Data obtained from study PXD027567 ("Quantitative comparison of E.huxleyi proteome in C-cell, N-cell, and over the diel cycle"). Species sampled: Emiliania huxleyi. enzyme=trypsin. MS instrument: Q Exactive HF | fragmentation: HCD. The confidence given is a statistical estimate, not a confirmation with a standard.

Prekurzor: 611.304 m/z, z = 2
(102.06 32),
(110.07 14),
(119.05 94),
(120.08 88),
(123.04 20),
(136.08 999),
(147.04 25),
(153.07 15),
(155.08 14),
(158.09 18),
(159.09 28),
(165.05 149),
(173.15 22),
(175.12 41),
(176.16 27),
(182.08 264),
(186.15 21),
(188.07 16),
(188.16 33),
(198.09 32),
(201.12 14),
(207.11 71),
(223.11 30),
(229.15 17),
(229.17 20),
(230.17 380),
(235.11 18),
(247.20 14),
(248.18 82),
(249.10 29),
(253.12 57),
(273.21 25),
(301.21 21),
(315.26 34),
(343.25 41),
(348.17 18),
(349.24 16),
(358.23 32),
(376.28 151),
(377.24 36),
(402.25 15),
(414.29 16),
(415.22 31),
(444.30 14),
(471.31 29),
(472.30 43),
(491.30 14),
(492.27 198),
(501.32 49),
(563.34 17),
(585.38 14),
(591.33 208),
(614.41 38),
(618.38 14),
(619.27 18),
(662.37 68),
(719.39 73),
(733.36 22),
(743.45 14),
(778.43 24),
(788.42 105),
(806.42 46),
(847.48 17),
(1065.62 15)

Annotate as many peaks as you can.
- 182.08: y1
- 253.12: y2
- 377.24: b1
- 492.27: b2
- 591.33: b3
- 662.37: b4
- 719.39: b5
- 806.42: b6
- 235.11: y2-18
- 788.42: b6-18
- 349.24: a1
- 563.34: a3
- 778.43: a6
- 120.08: imm F
- 136.08: imm Y
- 230.17: whole tag

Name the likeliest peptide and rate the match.
(+229.16)-FDVAGSYAY
Match confidence: 99%
Competing matches: -